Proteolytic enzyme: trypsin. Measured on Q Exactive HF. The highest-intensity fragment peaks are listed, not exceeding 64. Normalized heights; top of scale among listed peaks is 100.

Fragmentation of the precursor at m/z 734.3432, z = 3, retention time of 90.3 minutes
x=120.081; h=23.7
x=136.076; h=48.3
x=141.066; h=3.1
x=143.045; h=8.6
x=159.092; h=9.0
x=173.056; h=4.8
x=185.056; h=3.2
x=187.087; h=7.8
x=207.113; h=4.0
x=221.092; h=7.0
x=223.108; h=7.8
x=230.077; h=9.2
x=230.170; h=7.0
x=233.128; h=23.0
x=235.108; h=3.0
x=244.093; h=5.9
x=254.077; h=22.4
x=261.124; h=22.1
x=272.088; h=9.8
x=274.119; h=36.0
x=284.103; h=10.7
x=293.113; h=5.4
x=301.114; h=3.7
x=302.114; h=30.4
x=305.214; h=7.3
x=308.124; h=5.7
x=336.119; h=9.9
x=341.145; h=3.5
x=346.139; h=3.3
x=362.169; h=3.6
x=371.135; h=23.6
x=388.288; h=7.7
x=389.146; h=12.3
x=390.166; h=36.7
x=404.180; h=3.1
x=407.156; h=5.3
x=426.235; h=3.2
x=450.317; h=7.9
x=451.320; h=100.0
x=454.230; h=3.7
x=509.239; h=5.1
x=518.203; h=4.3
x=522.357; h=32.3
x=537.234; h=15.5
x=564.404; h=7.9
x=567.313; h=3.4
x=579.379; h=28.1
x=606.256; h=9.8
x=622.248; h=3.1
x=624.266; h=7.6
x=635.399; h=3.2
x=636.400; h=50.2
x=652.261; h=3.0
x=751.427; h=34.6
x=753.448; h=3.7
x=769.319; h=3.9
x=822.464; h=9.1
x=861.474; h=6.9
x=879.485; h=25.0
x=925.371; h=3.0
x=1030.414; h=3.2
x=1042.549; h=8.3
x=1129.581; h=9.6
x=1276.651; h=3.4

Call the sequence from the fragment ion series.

A precursor at m/z 734.3432 with charge 3+ means a neutral mass of 2200.008 Da.

y ions in order from the C-terminus, measured from water plus a proton (19.018):
y1 451.320: +432.302 = K(+304.21)
y2 522.357: +71.037 = A
y3 579.379: +57.022 = G
y4 636.400: +57.021 = G
y5 751.427: +115.027 = D
y6 822.464: +71.037 = A
y7 879.485: +57.021 = G
y8 1042.549: +163.064 = Y
y9 1129.581: +87.032 = S
y10 1276.651: +147.070 = F
Remaining mass between the last y ion and MH+: 924.36 = a gap, not read here

b ladder (N-terminus first), start = proton (1.007):
b2 302.114: +301.107 = a gap (could be D + W, in either order)
b3 389.146: +87.032 = S
b? 925.371: +536.225 = a gap, not read here

Partial sequence: [301.107 Da]S[536.225 Da]FSYGADGGAK[TMTpro].

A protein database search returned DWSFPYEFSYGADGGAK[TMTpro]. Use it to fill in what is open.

- DW: calculated 301.106, observed 301.107
- FPYE: calculated 536.227, observed 536.225
Total: 2200.007 Da calculated, 2200.008 Da from the precursor.

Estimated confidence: 99%
Peaks accounted for: imm(F) (120.081), imm(Y) (136.076), imm(W) (159.092), DG internal (173.056), SF-CO internal (207.113), YG internal (221.092), DGG internal (230.077), PY-CO internal (233.128), SF internal (235.108), GAD internal (244.093), PY internal (261.124), a2 (274.119), b2-H2O (284.103), YE internal (293.113), GADG internal (301.114), b2 (302.114), tag ion (305.214), SYG internal (308.124), b3-H2O (371.135), b3 (389.146), PYE internal (390.166), YGAD internal (407.156), y1 (451.320), b4-H2O (518.203), y2 (522.357), FPYE internal (537.234), y3 (579.379), PYEFS internal (624.266), y4 (636.400), y5 (751.427), y6 (822.464), y7-H2O (861.474), y7 (879.485), b7 (925.371), y8 (1042.549), y9 (1129.581), y10 (1276.651)